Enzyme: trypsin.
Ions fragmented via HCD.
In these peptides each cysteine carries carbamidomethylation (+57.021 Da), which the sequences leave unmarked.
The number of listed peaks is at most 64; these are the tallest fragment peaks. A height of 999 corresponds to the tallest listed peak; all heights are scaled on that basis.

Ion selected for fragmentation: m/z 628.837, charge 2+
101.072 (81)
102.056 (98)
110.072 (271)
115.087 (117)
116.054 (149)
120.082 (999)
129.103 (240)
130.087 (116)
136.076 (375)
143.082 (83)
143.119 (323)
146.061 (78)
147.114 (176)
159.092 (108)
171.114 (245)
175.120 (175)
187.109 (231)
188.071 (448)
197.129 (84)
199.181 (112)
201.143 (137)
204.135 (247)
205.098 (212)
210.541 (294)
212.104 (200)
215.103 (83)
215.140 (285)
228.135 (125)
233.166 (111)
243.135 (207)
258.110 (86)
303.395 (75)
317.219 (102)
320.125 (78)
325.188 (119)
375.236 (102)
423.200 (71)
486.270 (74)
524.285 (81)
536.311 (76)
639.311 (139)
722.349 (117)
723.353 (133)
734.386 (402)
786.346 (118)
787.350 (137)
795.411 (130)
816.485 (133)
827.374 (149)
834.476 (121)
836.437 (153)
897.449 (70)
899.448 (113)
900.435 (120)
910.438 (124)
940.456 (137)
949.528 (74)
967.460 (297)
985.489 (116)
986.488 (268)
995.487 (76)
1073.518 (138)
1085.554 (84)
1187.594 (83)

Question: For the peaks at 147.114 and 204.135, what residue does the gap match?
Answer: gap=57.021; residue=glycine (G); residue mass=57.021

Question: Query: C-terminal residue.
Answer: Residue: lysine (K).

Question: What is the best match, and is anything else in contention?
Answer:
#1 DVAHFEQLLGK, probability 0.99

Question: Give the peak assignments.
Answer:
  101.072 Q immonium
  102.056 E immonium
  110.072 H immonium
  120.082 F immonium
  129.103 y(1)-H2O
  130.087 y(1)-NH3
  147.114 y(1)
  187.109 a(2)
  204.135 y(2)
  215.103 b(2)
  317.219 y(3)
  423.200 b(4)
  486.270 y(8)++
  827.374 b(7)
  834.476 y(7)
  940.456 b(8)

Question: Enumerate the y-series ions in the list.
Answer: y1, y2, y3, y7 and y8.